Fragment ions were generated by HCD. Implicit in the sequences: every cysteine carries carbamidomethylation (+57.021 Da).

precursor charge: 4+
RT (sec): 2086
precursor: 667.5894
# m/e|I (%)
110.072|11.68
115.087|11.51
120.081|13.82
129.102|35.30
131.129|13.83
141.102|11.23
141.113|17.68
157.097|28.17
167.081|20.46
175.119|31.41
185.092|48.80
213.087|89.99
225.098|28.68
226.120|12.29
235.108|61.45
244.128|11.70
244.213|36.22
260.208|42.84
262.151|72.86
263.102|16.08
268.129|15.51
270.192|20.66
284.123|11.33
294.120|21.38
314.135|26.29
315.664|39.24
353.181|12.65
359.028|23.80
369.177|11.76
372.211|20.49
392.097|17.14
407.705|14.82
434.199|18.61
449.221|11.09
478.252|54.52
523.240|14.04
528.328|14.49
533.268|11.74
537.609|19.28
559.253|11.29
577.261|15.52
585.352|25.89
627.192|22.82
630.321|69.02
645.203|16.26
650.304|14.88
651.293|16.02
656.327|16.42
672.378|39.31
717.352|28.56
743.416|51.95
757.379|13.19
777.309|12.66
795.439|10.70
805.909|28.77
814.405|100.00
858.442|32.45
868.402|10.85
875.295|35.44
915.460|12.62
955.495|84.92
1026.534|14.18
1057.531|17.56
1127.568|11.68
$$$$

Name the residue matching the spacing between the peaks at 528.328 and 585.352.
Subtraction gives 57.024, which matches the residue mass of glycine (G) (57.021).

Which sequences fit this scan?
DFDKAKPSPAPPSTTTAPDASGPQKR
Estimated confidence: 99%

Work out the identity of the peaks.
{"120.081": "Imm-F", "175.119": "y1", "235.108": "a2", "263.102": "b2", "284.123": "internal APD", "353.181": "b6++", "372.211": "y7++", "478.252": "y9++", "528.328": "y4", "537.609": "y16+++", "559.253": "b5-H2O", "577.261": "b5", "585.352": "y5", "672.378": "y6", "743.416": "y7", "757.379": "y15++", "805.909": "y16++", "858.442": "y8", "955.495": "y9", "1026.534": "y10", "1057.531": "b10"}

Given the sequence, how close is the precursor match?
The computed m/z is 667.5898; the error is therefore -0.6 ppm.

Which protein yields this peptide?
Peroxisomal biogenesis factor 19 (PEX19, P40855), residues 28 to 53.

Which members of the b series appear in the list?
b2, b5, b6 and b10.

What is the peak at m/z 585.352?
Peak m/z 585.352 -> y5: the last 5 residues (GPQKR), charge 1+.